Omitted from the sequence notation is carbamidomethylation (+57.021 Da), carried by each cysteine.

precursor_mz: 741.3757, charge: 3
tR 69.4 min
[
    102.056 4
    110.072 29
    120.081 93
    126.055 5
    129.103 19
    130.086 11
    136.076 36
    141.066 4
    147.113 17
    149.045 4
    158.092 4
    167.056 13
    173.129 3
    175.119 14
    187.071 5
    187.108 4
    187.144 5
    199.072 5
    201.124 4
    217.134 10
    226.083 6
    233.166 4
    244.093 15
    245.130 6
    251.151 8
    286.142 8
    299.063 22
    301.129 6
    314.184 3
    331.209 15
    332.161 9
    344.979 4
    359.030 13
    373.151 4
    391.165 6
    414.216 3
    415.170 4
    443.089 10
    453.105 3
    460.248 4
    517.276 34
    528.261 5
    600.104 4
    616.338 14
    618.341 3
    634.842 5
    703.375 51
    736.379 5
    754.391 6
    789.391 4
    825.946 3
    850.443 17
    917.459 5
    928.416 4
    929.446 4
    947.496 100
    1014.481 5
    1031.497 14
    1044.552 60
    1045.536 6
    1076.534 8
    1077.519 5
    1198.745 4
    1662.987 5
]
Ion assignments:
947.50  y9
120.08  F immonium
1044.55  y10
703.38  y7
136.08  Y immonium
517.28  y5
110.07  H immonium
850.44  y8
331.21  y3
244.09  b2
616.34  y6
175.12  y1
1031.50  b8
217.13  int. FP-CO
332.16  int. PFS
251.15  int. LH
286.14  int. VGE
391.17  b3
245.13  int. FP
226.08  b2-H2O
301.13  int. HY
754.39  b6
736.38  b6-H2O
917.46  b7
187.07  int. GE
528.26  int. LHYN
187.11  int. SV
415.17  int. HYN
460.25  y4
373.15  b3-H2O
102.06  a1
158.09  y1-NH3
314.18  y3-NH3
414.22  int. LHY
Putative peptide: ENFILHYNFPPFSVGEVGR
Reliability: almost certain
Calculated monoisotopic mass: 2221.0956 Da
Share of listed intensity explained: 75%
Bond coverage: 14 of 18
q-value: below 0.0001
Precursor neutral mass: 2221.105 Da

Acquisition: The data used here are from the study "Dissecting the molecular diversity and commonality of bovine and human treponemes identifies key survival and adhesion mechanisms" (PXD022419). Recorded for this sample: material: cell pellet. The protease here was trypsin. Measurements were performed with Q Exactive as the instrument.